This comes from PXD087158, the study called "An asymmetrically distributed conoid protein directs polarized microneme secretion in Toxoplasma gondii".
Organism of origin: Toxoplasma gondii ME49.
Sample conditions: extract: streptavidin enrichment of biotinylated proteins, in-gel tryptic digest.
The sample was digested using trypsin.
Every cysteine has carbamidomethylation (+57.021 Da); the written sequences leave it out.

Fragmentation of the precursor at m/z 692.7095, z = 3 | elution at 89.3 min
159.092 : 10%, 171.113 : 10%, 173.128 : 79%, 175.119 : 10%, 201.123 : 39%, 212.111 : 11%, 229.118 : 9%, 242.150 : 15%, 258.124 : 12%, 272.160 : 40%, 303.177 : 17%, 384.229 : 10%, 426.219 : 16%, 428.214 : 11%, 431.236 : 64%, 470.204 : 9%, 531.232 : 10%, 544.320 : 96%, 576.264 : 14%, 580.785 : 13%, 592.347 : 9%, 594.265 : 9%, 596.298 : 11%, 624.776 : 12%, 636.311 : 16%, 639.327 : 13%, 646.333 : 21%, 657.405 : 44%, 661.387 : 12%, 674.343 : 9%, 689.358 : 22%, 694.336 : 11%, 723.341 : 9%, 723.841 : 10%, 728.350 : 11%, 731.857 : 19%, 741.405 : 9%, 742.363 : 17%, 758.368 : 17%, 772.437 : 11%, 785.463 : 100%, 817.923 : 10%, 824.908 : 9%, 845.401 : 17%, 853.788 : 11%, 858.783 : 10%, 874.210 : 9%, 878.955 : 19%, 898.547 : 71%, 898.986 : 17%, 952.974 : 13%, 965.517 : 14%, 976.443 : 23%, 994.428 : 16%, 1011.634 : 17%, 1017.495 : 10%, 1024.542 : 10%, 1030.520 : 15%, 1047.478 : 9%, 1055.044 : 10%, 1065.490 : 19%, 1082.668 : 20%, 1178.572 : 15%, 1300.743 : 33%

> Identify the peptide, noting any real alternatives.
SLASSSSGVSMALLQLLQQR
Certainty: firm
Close rivals: none in contention

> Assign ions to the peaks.
ion	m/z
a2	173.13
y1	175.12
b2	201.12
internal LQ	242.15
b3	272.16
y2	303.18
b5-18	428.21
y3	431.24
y4	544.32
y5	657.41
b9-18	758.37
y14^2	772.44
y6	785.46
b10-18	845.40
y7	898.55
b11-18	976.44
y8	1011.63
b12-18	1047.48
b12	1065.49
y9	1082.67
b13	1178.57
y11	1300.74

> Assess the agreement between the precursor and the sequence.
Using the theoretical m/z of 692.7088, one obtains an error of +1.0 ppm.

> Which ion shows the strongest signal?
Ion: y6. m/z: 785.463. Corresponds to the last 6 residues (QLLQQR), charge 1+.

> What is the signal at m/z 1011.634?
The peak at m/z 1011.634 belongs to y8, i.e. the last 8 residues (LLQLLQQR), charge 1+.